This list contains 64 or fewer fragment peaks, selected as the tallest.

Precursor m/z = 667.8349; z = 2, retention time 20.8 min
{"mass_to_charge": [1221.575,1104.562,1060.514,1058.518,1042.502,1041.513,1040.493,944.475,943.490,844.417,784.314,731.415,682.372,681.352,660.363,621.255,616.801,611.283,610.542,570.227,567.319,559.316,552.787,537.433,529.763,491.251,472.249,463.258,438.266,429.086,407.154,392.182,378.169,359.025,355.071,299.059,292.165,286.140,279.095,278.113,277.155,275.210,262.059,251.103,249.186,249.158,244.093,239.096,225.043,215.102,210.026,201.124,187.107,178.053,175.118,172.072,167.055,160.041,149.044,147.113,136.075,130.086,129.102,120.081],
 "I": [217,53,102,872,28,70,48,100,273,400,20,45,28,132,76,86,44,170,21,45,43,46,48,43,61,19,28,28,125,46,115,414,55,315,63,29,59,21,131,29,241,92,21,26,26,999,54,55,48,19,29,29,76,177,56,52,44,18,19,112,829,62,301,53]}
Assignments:
ion	m/z
y1-H2O	129.102
y1-NH3	130.086
imm. Y	136.075
y1	147.113
DV-CO internal	187.107
DV internal	215.102
NE internal	244.093
a2	249.158
y2	275.210
b2	277.155
YN internal	278.113
YK internal	292.165
YDV internal	378.169
b3	392.182
YNE internal	407.154
y3	438.266
a4	463.258
y7++	472.249
b4	491.251
y8++	529.763
y4	567.319
y5	681.352
y6	844.417
y7	943.490
y8-H2O	1040.493
y8	1058.518
y9	1221.575
Proposed peptide: LYDVYNEYKK
Probability correct: 99%
PTMs: none
Formula: C63H91N13O19
Calculated monoisotopic mass: 1333.6554 Da
Precursor error: -0.1 ppm
Bond coverage: 9 of 9
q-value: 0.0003
Precursor neutral mass: 1333.655 Da
Residues whose order the peaks leave open: none

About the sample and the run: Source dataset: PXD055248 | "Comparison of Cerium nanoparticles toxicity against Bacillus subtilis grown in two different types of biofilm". The sample under study is from Bacillus subtilis. Sample conditions: strain: NCIB3610. Proteolysis: trypsin. The data come from Q Exactive.